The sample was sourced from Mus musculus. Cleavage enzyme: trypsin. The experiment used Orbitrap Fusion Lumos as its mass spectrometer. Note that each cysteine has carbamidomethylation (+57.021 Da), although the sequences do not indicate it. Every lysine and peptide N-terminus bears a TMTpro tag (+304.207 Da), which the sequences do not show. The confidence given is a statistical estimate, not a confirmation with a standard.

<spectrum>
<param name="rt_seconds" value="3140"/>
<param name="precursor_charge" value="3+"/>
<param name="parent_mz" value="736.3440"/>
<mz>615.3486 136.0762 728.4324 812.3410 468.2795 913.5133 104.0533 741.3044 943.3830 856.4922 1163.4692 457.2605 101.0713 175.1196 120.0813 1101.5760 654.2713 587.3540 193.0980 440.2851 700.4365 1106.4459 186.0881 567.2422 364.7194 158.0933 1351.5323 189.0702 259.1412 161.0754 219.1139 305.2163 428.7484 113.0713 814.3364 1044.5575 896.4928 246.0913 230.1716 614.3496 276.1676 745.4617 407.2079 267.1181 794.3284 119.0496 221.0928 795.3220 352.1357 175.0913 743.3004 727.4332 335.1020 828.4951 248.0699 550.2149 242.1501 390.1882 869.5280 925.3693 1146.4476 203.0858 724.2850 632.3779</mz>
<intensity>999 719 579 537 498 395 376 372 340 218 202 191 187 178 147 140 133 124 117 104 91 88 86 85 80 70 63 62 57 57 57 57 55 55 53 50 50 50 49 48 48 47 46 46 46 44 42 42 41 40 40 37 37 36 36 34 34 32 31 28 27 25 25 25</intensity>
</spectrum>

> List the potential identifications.
- YFLQGMGYMASSCMTR | 0.99

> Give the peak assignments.
- y1, 175.1196
- y2, 276.1676
- y3, 407.2079
- y4, 567.2422
- y5, 654.2713
- y6, 741.3044
- y7, 812.3410
- y8, 943.3830
- y9, 1106.4459
- y10, 1163.4692
- y12, 1351.5323
- b1, 468.2795
- b2, 615.3486
- b3, 728.4324
- b4, 856.4922
- b5, 913.5133
- b6, 1044.5575
- b7, 1101.5760
- y1-17, 158.0933
- y2-17, 259.1412
- y4-17, 550.2149
- y6-17, 724.2850
- y7-18, 794.3284
- y7-17, 795.3220
- y8-18, 925.3693
- y10-17, 1146.4476
- b5-17, 896.4928
- a1, 440.2851
- a2, 587.3540
- a3, 700.4365
- a4, 828.4951
- int. GM-28, 161.0754
- int. MA-28, 175.0913
- int. QG, 186.0881
- int. GM, 189.0702
- int. GY-28, 193.0980
- int. MA, 203.0858
- int. GY, 221.0928
- int. LQ, 242.1501
- int. GMG, 246.0913
- int. SC, 248.0699
- int. SSC, 335.1020
- int. MGY, 352.1357
- imm Q, 101.0713
- imm M, 104.0533
- imm F, 120.0813
- imm Y, 136.0762
- cleaved tag, 305.2163

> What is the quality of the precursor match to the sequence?
The error is +4.4 ppm relative to the theoretical m/z of 736.3407.

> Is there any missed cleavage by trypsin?
None.